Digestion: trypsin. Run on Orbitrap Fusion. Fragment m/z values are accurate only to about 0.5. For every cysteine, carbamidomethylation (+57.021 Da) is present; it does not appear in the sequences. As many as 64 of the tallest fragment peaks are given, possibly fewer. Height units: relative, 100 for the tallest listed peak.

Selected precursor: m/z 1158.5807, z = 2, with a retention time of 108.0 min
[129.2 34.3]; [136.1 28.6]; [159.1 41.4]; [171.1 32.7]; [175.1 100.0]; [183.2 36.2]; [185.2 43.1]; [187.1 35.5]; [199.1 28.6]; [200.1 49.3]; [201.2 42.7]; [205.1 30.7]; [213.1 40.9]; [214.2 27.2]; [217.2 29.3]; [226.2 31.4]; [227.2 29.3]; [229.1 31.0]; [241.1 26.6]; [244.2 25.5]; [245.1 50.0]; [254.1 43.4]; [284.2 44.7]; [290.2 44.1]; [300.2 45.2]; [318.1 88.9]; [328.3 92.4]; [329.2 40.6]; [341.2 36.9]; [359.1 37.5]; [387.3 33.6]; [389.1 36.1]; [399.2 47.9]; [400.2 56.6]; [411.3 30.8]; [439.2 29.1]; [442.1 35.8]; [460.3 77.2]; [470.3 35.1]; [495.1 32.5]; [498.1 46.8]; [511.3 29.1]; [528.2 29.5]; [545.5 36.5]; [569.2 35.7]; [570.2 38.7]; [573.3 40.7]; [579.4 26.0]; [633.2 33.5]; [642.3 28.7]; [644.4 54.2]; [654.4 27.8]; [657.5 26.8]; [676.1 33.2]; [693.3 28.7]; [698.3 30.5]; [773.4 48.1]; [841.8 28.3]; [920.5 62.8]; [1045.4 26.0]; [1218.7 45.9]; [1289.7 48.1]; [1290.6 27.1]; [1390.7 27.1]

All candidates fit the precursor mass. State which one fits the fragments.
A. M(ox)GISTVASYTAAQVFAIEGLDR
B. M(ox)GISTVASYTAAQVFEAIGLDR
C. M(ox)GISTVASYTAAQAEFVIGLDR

B, namely M(ox)GISTVASYTAAQVFEAIGLDR.

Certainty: 0.99
Fragment annotation: 175.1 [y1]; 460.3 [y4]; 573.3 [y5]; 644.4 [y6]; 773.4 [y7]; 920.5 [y8]; 1218.7 [y11]; 1289.7 [y12]; 1390.7 [y13]; 205.1 [b2]; 318.1 [b3]; 187.1 [b2-18]; 300.2 [b3-18]; 387.3 [b4-18]; 290.2 [y2 or a3]; 136.1 [Imm-Y]; 1290.6 [y12 M+1]